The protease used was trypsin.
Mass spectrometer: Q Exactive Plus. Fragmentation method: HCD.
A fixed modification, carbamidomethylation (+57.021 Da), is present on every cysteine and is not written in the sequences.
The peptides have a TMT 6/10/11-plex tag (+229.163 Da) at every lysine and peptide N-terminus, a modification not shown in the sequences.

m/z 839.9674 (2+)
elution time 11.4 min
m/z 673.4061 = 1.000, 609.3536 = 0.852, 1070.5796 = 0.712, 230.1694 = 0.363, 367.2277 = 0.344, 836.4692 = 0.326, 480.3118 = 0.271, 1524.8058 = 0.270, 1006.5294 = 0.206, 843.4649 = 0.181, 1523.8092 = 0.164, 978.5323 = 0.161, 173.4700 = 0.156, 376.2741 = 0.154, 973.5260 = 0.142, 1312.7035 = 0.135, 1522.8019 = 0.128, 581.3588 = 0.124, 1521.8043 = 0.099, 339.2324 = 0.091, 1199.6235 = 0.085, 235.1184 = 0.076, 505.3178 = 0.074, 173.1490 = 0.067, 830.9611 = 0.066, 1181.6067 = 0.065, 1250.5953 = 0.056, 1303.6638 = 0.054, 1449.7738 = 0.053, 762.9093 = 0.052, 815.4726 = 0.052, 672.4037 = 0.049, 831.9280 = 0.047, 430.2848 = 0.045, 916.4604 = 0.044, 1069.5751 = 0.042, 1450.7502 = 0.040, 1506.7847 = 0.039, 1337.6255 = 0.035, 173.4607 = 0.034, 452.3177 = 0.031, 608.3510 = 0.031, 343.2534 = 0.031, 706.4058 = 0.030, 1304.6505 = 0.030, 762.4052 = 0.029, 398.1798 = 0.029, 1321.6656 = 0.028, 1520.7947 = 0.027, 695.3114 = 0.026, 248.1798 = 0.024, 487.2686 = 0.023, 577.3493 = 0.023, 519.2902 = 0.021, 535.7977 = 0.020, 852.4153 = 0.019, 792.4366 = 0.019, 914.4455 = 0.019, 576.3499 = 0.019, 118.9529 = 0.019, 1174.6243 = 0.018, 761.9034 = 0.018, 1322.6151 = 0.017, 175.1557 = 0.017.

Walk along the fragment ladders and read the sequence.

Since the precursor at m/z 839.9674 has charge 2+, its neutral mass is 1677.920 Da.

y series | from C-terminus | start H2O + H+ (19.018):
y1 376.2741: +357.2563 = K(+229.16)
y2 505.3178: +129.0437 = E
y3 576.3499: +71.0321 = A
y4 673.4061: +97.0562 = P
y5 836.4692: +163.0631 = Y
y6 973.5260: +137.0568 = H
y7 1070.5796: +97.0536 = P
y8 1199.6235: +129.0439 = E
y9 1312.7035: +113.0800 = L/I
The whole peptide (MH+) lies 366.22 above the last y ion, matching H with the terminal +229.16

Starting from a proton (1.007), the b series reads from the N-terminus:
b1 367.2277: +366.2204 = H with the terminal +229.16
b2 480.3118: +113.0841 = L/I
b3 609.3536: +129.0418 = E
b4 706.4058: +97.0522 = P
b5 843.4649: +137.0591 = H
b6 1006.5294: +163.0645 = Y
b8 1174.6243: +168.0949 = a gap, perhaps A + P
b9 1303.6638: +129.0395 = E
Difference between MH+ less water and the last b ion: 357.25 = K(+229.16)

The peptide matched here is HLEPHYPAEK; its mass is calculated as 1677.924 Da. The steps do not tell L from I, so the letters chosen there are not shown by the ladders.

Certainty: very high, 99%
Assignments: 230.1694: tag ion, 235.1184: PH internal, 339.2324: a1, 367.2277: b1, 376.2741: y1, 398.1798: PHY internal, 452.3177: a2, 480.3118: b2, 487.2686: y6++, 505.3178: y2, 535.7977: y7++, 576.3499: y3, 581.3588: a3, 609.3536: b3, 673.4061: y4, 695.3114: PHYPAE internal, 706.4058: b4, 815.4726: a5, 830.9611: precursor-H2O++, 836.4692: y5, 843.4649: b5, 973.5260: y6, 978.5323: a6, 1006.5294: b6, 1070.5796: y7, 1174.6243: b8, 1181.6067: y8-H2O, 1199.6235: y8, 1303.6638: b9, 1312.7035: y9